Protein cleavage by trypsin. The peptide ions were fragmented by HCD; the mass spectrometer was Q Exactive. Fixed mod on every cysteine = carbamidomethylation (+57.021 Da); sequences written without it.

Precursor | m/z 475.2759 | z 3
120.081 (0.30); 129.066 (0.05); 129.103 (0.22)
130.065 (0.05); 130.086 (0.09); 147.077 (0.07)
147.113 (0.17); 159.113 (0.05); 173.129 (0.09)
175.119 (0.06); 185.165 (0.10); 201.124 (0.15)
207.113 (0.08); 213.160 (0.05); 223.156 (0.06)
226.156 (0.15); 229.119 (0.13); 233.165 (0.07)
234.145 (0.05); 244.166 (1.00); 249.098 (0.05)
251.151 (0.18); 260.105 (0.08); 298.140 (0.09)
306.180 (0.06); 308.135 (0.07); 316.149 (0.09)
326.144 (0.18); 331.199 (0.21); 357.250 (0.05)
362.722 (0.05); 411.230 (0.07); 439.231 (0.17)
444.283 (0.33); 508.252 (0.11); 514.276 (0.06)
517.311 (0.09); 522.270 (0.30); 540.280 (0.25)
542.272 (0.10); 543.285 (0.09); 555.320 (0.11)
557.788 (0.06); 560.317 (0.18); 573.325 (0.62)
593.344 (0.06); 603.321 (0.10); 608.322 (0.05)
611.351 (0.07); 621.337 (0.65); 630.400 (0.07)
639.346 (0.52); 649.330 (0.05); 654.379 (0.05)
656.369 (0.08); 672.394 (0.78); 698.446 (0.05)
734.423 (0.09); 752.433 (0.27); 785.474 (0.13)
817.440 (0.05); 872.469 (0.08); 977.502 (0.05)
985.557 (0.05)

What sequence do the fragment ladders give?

Converting the precursor at m/z 475.2759 (3+) to neutral mass gives 1422.806 Da.

y series, read from the C-terminus, beginning at water plus a proton (19.018):
y1 147.113: +128.095 = K
y2 244.166: +97.053 = P
y3 357.250: +113.084 = L/I
y4 444.283: +87.033 = S
y5 573.325: +129.042 = E
y6 672.394: +99.069 = V
y7 785.474: +113.080 = L/I
Between the last y ion and the whole peptide (MH+): 638.34 = a stretch that the mass alone does not identify

Starting from a proton (1.007), the b series reads from the N-terminus:
b? 326.144: +325.137 = a stretch that the mass alone does not identify
b? 439.231: +113.087 = L/I
b? 540.280: +101.049 = T
b? 639.346: +99.066 = V
b? 752.433: +113.087 = L/I

These singly charged ions give only part of the sequence: [325.137 Da]LTVLVESLPK. Each L may be isoleucine.

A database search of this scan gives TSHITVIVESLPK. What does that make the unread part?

TSH weighs 325.139, for the gap of 325.137.
Whole peptide: calculated 1422.808 Da, measured 1422.806.

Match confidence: high, 99%
Labelled peaks:
y1+ +K	147.113
y2+ +P	244.166
y3+ +L	357.250
y4+ +S	444.283
y5+ +E	573.325
y6+ +V	672.394
y7+ +I	785.474
b3+ +TSH	326.144
b4+ +I	439.231
b5+ +T	540.280
b6+ +V	639.346
b7+ +I	752.433
y1-H2O+	129.103
y1-NH3+	130.086
y2-H2O+	226.156
y5-H2O+	555.320
y6-H2O+	654.379
b3-H2O+	308.135
b5-H2O+	522.270
b6-H2O+	621.337
b7-H2O+	734.423
a6+	611.351
TV-CO internal	173.129
VI-CO internal	185.165
TV internal	201.124
VI internal	213.160
HI-CO internal	223.156
VE internal	229.119
HI internal	251.151
VES-H2O internal	298.140
VES internal	316.149